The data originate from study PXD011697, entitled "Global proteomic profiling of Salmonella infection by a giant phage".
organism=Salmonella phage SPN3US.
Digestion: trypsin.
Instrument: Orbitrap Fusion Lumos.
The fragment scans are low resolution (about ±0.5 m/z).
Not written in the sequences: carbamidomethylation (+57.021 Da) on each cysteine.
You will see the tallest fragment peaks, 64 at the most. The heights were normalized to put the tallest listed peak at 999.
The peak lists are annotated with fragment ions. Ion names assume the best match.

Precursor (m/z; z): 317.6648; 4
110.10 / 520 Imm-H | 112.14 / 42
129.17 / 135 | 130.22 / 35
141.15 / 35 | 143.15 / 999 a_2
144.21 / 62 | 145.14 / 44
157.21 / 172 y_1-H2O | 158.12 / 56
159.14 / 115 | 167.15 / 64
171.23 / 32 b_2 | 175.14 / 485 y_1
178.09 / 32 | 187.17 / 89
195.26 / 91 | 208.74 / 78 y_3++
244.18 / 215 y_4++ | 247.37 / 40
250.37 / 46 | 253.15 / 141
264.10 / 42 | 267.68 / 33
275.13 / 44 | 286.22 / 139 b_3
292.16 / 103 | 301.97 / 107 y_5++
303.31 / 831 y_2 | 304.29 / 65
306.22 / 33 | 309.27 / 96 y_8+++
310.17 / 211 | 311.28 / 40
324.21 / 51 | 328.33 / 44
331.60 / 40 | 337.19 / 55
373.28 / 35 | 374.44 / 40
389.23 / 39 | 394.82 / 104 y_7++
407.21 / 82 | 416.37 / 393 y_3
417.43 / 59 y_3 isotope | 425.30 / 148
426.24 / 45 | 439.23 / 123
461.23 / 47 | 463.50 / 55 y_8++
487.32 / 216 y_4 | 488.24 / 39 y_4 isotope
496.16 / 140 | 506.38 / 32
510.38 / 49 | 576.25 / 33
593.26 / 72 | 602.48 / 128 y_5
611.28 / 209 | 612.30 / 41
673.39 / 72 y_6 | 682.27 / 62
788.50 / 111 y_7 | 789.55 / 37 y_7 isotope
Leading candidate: GIDGHDADAIKR
Match confidence: 0.99
PTMs: none
Monoisotopic mass: 1266.6317 Da
Backbone bonds with an ion: 10 of 11